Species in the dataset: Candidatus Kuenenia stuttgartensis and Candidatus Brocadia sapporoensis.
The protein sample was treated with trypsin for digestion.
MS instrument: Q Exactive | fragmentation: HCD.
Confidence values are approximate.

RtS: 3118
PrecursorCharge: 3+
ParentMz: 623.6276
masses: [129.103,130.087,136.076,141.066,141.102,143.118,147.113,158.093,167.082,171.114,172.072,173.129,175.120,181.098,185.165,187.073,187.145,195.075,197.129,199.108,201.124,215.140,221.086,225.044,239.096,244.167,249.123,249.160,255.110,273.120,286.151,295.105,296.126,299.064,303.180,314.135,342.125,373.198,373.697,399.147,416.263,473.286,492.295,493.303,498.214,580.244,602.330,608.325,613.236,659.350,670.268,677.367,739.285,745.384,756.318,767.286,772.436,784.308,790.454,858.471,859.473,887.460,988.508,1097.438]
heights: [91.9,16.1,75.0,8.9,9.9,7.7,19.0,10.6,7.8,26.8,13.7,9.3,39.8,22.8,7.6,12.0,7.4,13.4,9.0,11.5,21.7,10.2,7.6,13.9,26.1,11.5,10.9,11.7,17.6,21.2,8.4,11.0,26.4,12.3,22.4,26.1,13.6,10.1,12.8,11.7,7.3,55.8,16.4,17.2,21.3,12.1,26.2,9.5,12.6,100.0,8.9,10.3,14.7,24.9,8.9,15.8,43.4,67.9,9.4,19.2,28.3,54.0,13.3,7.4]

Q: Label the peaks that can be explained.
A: 659.350 -> y7, 784.308 -> b8, 473.286 -> y5, 887.460 -> y9, 772.436 -> y8, 175.120 -> y1, 171.114 -> LG internal, 296.126 -> PTD-H2O internal, 602.330 -> y6, 314.135 -> PTD internal, 181.098 -> PT-H2O internal, 303.180 -> y3, 498.214 -> b5, 767.286 -> b8-NH3, 172.072 -> GN internal, 342.125 -> b3, 988.508 -> y10, 187.073 -> GE internal, 399.147 -> b4, 199.108 -> PT internal, 158.093 -> y1-NH3, 756.318 -> a8, 670.268 -> b7, 286.151 -> y3-NH3, 143.118 -> LG-CO internal, 1097.438 -> b11, 416.263 -> y4

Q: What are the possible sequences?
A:
#1 TCHGVDGNPTDLGEGLGAR, 99%

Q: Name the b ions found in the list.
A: b3, b4, b5, b7, b8 and b11.